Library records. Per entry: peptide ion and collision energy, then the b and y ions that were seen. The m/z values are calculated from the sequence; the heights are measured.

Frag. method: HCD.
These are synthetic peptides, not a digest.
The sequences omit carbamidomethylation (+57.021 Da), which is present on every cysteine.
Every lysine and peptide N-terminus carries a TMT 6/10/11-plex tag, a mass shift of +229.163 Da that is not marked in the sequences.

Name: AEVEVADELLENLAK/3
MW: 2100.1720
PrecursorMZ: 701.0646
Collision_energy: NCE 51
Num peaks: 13
301.207 120 b1
376.276 260 y1
430.250 440 b2
447.313 380 y2
529.318 320 b3
560.397 70 y3
658.361 999 b4
674.440 50 y4
757.429 300 b5
803.482 30 y5
828.466 90 b6
943.493 350 b7
1072.536 110 b8

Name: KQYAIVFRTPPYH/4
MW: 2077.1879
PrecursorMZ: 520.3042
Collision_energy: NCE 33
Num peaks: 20
156.077 999 y1
257.126 10 y4^2
294.218 30 b1^2
319.140 20 y2
358.247 60 b2^2
416.193 20 y3
439.779 60 b3^2
475.297 130 b4^2
488.975 100 b8^3
513.246 40 y4
522.657 120 b9^3
531.839 130 b5^2
555.008 30 b10^3
581.373 100 b6^2
587.359 170 b11^3
641.713 500 b12^3
654.908 20 b7^2
783.482 10 b9^2
917.463 20 y7
1016.531 10 y8

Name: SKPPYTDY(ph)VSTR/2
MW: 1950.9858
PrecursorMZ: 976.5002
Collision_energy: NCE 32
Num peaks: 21
175.119 250 y1
276.167 70 y2
317.202 110 b1
363.199 90 y3
462.267 30 y4
624.355 70 b7^2
674.460 999 b2
705.297 420 y5
745.870 60 b8^2
771.513 40 b3
795.404 40 b9^2
818.403 70 y11^2
820.324 30 y6
889.444 60 b11^2
921.371 60 y7
1031.629 40 b5
1084.435 70 y8
1132.677 10 b6
1247.704 200 b7
1278.540 500 y10
1777.881 30 b11

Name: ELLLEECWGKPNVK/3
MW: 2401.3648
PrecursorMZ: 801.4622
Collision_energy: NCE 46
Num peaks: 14
359.213 999 b1
376.276 370 y1
472.297 739 b2
475.344 150 y2
522.352 10 y5^2
550.863 20 y6^2
585.381 569 b3
589.387 80 y3
686.440 430 y4
698.465 210 b4
827.508 170 b5
956.550 90 b6
1100.719 10 y6
1116.581 30 b7

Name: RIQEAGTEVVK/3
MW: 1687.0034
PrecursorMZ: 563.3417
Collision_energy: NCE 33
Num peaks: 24
193.639 20 b1^2
238.176 40 y2^2
287.710 10 y3^2
314.211 50 b3^2
376.276 539 y1
378.732 170 b4^2
386.271 20 b1
414.250 100 b5^2
442.761 110 b6^2
475.344 769 y2
493.285 190 b7^2
557.806 999 b8^2
574.413 430 y3
607.341 500 b9^2
656.875 180 b10^2
703.455 140 y4
756.457 40 b4
804.503 30 y5
827.494 30 b5
861.524 70 y6
884.515 40 b6
932.561 50 y7
985.563 20 b7
1114.605 70 b8